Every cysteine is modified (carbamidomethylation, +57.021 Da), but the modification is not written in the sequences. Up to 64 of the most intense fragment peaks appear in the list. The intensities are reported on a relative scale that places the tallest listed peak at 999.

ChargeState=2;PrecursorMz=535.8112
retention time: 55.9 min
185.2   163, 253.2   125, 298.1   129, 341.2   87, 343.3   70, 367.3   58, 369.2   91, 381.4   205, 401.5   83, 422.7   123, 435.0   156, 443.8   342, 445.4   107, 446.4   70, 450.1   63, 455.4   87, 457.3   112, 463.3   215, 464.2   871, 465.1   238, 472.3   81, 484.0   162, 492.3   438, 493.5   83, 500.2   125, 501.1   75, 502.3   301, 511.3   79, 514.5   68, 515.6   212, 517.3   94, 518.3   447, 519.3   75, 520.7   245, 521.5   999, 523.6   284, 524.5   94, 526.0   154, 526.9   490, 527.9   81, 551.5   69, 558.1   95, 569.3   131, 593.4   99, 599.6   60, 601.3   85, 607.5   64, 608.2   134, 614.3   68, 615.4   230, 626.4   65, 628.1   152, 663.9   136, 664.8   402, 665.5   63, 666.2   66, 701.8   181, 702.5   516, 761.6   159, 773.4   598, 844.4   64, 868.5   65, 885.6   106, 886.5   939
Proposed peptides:
1) LALASLGYEK[+6.0201] [99%]
PTMs: a heavy SILAC label on K10; Formula: C43[13C]6H81N11O15; Theoretical neutral mass: 1069.6115 Da; Precursor error: -3.4 ppm; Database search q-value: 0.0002; Source protein: Programmed cell death 6-interacting protein (Pdcd6ip, Q9WU78); Protein positions: 111-120; Protein's organism: Mus musculus; Measured neutral mass: 1069.608 Da; Stretches of unproven order: L1-A2, Y8-K10
Explained peaks: y(3) 445.4, y(4) 502.3, y(5) 615.4, y(6) 702.5, y(7) 773.4, y(8) 886.5, y(8) 2+ 443.8, b(2) 185.2, b(3) 298.1, b(4) 369.2, b(6) 569.3, b(7) 626.4, y(8)-H2O 868.5, b(6)-H2O 551.5, a(4) 341.2, prec-H2O 2+ 526.9

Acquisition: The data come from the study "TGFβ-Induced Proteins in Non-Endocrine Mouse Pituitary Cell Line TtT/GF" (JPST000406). organism=Mus musculus. Recorded for this sample: strain: TtT/GF; material: cultured cells; silac mix: vehicle (light) and TGFβ (heavy); fraction: fraction 13. The digesting enzyme was trypsin. Note that the instrument was LTQ Orbitrap. Fragment masses are of low resolution, good to about 0.5 m/z.